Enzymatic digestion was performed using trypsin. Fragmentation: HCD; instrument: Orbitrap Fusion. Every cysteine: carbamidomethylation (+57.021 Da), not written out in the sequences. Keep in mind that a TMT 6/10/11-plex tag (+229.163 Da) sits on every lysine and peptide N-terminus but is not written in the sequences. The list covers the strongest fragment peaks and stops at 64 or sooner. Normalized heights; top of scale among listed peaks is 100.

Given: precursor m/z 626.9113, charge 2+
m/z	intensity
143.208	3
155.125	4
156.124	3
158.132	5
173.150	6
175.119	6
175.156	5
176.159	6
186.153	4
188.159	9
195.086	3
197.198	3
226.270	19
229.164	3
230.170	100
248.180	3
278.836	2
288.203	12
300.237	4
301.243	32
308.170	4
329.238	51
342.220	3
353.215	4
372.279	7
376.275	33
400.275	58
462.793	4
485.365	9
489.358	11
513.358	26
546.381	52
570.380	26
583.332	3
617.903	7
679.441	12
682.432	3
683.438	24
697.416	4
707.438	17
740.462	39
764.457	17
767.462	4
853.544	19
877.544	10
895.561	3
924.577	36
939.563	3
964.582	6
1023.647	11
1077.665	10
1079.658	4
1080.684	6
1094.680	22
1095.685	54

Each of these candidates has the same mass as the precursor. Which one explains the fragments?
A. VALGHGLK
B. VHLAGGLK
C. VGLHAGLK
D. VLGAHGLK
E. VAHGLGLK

VALGHGLK, candidate A. Ion matches (b and y): 16 for A, 9 for B, 9 for C, 12 for D and 11 for E.

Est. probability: 99%
Fragment assignments: 195.086 is int. GH, 230.170 is whole tag, 301.243 is a1, 308.170 is int. LGH, 329.238 is b1, 342.220 is y4²⁺, 372.279 is a2, 376.275 is y1, 400.275 is b2, 462.793 is y7²⁺, 485.365 is a3, 489.358 is y2, 513.358 is b3, 546.381 is y3, 570.380 is b4, 617.903 is prec-H2O²⁺, 679.441 is a5, 683.438 is y4, 707.438 is b5, 740.462 is y5, 764.457 is b6, 853.544 is y6, 877.544 is b7, 924.577 is y7